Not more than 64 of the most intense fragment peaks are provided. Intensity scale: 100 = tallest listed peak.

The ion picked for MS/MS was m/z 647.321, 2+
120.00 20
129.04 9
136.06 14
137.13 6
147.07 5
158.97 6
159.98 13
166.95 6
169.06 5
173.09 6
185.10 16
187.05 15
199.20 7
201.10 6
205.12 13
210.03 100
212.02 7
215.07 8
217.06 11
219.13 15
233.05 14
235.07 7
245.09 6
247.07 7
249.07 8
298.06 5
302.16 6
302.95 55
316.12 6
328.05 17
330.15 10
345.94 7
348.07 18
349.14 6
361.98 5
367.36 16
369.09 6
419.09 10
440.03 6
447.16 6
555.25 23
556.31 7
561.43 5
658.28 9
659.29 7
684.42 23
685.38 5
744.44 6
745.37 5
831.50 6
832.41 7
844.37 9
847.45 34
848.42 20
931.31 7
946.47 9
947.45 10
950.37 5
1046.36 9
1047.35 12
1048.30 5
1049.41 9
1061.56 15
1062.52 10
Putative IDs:
1. MTDVYEGSLIR[+10.0083] [0.99]
Mods: a heavy SILAC label on R11
Explained intensity: 34%
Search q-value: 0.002
Protein: ATP-dependent RNA helicase DOB1 (MTR4, P47047)
Residues: 1016-1026
Protein's organism: Saccharomyces cerevisiae
Order not fixed by the main ion series: M1-T2, G7-L9
Fragment assignments: y1 +R[+10.0083] = 185.10, y2 +I = 298.06, y5 +GSL = 555.25, y6 +E = 684.42, y7 +Y = 847.45, y8 +V = 946.47, y9 +D = 1061.56, b2 +MT = 233.05, b3 +D = 348.07, b4 +V = 447.16, b2-H2O = 215.07, b3-H2O = 330.15, a2 = 205.12, a4 = 419.09, immonium Y = 136.06, y5 13C = 556.31, y6 13C = 685.38, y7 13C = 848.42, y9 13C = 1062.52

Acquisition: The specimen is from Saccharomyces cerevisiae. The study asks whether the conserved aspartic protease Ddi1 helps repair DNA-protein crosslinks in budding yeast. Chromatin from yeast lacking WSS1 and DDI1, complemented with either wild-type DDI1 or the protease-dead ddi1-D220A and treated with hydroxyurea, was compared by SILAC proteomics. Chromatin pellets in 8 M urea, reduced/alkylated, Benzonase plus LysC then trypsin digestion, C18 desalting; 50 cm C18 nano-LC (nLC1000) on Orbitrap Fusion, HCD/EThcD fragmentation, ion-trap MS/MS, SILAC quantification. Recorded for this sample: material: chromatin fraction. Protein cleavage by trypsin. Fragmentation was carried out by HCD, with Orbitrap Fusion as the instrument. The fragment scans are low resolution (about ±0.5 m/z).